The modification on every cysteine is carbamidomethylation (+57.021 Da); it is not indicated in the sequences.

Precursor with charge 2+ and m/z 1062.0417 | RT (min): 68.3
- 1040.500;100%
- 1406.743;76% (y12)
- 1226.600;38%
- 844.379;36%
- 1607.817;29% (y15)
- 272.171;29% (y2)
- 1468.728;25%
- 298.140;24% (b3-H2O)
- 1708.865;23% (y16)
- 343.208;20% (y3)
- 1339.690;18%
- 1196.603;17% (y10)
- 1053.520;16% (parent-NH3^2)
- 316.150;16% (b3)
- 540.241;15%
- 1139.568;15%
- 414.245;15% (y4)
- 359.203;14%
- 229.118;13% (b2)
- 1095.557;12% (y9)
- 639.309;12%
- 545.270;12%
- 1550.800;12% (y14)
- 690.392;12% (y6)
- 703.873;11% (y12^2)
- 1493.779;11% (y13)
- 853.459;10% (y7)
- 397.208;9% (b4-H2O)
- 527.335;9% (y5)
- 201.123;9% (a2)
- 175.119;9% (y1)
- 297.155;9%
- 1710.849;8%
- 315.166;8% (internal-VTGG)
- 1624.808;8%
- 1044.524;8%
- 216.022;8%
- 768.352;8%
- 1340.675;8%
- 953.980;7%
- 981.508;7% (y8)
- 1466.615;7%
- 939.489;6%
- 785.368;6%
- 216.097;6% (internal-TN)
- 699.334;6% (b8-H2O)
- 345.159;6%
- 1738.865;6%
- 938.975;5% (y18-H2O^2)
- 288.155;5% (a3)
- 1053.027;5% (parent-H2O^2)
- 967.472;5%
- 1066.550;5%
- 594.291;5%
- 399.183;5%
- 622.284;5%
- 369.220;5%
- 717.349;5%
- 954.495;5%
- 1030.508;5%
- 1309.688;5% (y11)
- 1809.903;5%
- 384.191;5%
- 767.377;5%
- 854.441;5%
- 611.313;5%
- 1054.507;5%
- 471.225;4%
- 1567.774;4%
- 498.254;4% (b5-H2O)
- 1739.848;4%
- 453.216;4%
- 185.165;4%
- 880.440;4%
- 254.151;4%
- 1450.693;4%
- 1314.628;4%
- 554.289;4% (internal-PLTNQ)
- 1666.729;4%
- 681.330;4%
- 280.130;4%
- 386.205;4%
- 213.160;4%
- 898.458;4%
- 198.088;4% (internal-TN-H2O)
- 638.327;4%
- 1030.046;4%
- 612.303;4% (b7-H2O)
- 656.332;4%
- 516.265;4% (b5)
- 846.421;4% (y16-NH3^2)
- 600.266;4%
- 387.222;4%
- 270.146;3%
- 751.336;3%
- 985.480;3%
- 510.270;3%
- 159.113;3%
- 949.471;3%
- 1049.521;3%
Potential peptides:
* VESVTGGSPLTNQYYLAAPR - 0.99
Chemical formula: C94H147N25O31; Backbone bonds with an ion: 18 of 19; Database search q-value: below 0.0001; Protein's organism: Mus musculus; Observed mass: 2122.069 Da

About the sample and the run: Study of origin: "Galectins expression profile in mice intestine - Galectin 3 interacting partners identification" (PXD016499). This one is from Mus musculus. Sample conditions: strain: C57BL/6; material: jejunum enterocytes. The proteins were cleaved with trypsin. MS2 fragmentation method: HCD.